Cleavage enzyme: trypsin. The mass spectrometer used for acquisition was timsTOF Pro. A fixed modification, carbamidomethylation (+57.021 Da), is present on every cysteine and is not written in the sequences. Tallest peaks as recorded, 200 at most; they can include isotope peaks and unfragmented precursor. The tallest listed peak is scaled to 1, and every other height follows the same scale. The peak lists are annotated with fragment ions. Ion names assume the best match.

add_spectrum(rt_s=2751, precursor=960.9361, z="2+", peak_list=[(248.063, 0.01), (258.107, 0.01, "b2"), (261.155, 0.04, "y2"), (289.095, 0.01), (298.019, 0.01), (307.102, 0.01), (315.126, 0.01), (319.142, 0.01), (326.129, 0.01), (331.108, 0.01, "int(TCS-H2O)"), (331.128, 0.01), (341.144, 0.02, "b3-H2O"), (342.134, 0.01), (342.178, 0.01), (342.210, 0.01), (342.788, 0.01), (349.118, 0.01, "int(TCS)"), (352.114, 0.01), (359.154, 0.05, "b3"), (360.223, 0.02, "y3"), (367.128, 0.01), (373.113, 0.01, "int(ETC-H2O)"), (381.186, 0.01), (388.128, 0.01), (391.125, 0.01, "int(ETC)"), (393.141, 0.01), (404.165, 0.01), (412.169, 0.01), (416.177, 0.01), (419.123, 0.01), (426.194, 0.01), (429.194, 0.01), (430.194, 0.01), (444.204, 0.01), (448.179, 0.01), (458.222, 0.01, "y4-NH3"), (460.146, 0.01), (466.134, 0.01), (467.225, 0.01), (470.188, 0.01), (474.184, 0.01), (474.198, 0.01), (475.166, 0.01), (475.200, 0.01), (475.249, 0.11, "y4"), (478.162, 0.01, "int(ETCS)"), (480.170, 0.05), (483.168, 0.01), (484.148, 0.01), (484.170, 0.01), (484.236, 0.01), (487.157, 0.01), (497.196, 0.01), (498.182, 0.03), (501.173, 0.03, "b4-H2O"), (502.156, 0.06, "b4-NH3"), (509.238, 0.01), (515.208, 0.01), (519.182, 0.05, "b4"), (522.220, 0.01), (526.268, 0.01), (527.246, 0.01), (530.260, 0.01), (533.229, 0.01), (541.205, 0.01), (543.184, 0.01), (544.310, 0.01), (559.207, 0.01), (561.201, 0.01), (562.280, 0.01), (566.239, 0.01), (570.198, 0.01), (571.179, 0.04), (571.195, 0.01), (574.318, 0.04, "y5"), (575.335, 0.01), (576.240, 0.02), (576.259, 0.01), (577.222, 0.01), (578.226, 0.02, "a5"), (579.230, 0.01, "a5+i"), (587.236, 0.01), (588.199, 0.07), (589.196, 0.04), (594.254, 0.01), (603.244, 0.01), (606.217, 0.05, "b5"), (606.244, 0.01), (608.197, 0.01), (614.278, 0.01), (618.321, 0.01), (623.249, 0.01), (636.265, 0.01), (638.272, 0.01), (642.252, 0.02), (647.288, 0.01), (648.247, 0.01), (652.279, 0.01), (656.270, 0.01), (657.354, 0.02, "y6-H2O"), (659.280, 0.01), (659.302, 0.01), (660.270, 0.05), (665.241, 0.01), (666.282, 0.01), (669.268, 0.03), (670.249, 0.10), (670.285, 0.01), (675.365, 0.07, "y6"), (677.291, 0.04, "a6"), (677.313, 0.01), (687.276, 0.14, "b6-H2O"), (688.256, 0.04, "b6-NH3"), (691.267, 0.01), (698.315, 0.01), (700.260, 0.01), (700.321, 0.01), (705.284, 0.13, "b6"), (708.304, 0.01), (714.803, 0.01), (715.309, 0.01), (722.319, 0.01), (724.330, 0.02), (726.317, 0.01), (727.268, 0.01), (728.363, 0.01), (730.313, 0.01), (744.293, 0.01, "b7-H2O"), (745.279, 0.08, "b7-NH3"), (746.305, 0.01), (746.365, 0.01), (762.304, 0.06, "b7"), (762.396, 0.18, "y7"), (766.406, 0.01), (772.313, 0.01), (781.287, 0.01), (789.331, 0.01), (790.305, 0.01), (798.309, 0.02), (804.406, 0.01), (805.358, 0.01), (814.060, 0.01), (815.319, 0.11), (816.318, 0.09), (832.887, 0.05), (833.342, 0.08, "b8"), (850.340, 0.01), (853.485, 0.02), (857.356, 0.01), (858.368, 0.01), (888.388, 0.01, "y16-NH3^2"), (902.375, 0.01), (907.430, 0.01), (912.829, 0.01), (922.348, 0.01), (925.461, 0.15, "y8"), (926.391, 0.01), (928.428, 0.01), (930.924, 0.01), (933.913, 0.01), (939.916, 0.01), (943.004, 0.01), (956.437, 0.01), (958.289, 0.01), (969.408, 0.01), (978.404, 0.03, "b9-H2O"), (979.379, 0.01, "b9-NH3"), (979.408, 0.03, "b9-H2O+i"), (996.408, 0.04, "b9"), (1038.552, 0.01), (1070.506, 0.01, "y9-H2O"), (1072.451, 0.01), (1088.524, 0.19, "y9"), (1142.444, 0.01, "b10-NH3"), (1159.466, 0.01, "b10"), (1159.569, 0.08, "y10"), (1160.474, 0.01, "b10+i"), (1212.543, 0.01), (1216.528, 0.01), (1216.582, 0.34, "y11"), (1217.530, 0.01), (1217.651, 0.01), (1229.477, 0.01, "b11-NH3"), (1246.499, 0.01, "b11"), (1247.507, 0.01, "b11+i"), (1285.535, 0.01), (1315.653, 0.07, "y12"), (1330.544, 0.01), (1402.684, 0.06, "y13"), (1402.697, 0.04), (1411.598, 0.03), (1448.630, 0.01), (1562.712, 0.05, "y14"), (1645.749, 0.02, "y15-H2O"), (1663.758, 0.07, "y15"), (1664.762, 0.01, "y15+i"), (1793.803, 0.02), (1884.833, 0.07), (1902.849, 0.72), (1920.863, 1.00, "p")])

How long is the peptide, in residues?
17 residues long.

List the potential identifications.
QETCSVGAYYSTVDVNK 99%

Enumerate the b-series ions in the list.
b2, b3, b4, b5, b6, b7, b8, b9, b10 and b11.